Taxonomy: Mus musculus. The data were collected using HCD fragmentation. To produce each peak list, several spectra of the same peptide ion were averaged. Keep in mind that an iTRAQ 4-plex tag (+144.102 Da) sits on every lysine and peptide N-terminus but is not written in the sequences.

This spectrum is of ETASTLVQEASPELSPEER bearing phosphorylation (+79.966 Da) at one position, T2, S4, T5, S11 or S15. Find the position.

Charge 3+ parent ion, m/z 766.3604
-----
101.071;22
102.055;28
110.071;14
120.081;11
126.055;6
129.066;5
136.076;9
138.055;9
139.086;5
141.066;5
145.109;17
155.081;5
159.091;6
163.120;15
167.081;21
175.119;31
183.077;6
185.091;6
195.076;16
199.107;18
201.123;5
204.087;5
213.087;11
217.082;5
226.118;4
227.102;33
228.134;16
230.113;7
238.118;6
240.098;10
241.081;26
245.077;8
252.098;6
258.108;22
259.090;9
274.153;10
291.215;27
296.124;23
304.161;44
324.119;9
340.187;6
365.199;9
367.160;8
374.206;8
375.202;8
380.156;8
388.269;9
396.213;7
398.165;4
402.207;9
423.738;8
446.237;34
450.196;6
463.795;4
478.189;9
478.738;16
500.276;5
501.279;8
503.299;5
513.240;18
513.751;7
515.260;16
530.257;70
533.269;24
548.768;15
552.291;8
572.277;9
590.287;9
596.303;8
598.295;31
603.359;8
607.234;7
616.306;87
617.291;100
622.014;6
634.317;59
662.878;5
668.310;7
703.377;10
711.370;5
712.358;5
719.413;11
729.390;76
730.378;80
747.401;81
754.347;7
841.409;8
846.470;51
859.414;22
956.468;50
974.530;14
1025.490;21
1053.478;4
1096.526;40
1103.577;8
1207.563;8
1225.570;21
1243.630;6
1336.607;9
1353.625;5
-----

Agreement with y_5 at 617.291, y_6 at 730.378 and y_8 at 956.468 is found for S11 but not for S15. Ion(s) b_5 at 634.317, b_6 at 747.401 and b_7 at 846.470: match for S11, no match for T5. Placement on S11 fits b_5 at 634.317, b_6 at 747.401 and b_7 at 846.470; placement on S4 does not. ETASTLVQEAS(ph)PELSPEER, modified at S11.

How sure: 0.99
Ion assignments: 101.071 [imm. Q], 102.055 [imm. E], 145.109 [whole tag], 167.081 [int(SP-H2O)], 175.119 [y_1], 185.091 [int(SP)], 199.107 [int(PE-CO)], 201.123 [int(LS)], 227.102 [int(PE)], 228.134 [int(VQ)], 230.113 [int(QE-CO)], 240.098 [int(QE-H2O)], 241.081 [int(EE-H2O)], 258.108 [int(QE)], 259.090 [int(EE)], 274.153 [b_1], 304.161 [y_2], 340.187 [int(PEL)], 375.202 [b_2], 446.237 [b_3], 478.738 [y_8^2], 515.260 [b_4-H2O], 530.257 [y_4], 533.269 [b_4], 548.768 [y_10-H3PO4^2], 616.306 [b_5-H2O], 617.291 [y_5], 634.317 [b_5], 712.358 [y_6-H2O], 719.413 [a_6], 729.390 [b_6-H2O], 730.378 [y_6], 747.401 [b_6], 841.409 [y_7-H2O], 846.470 [b_7], 859.414 [y_7], 956.468 [y_8], 974.530 [b_8], 1025.490 [y_9-H3PO4], 1096.526 [y_10-H3PO4], 1103.577 [b_9], 1225.570 [y_11-H3PO4], 1243.630 [b_11-H3PO4], 1353.625 [y_12-H3PO4]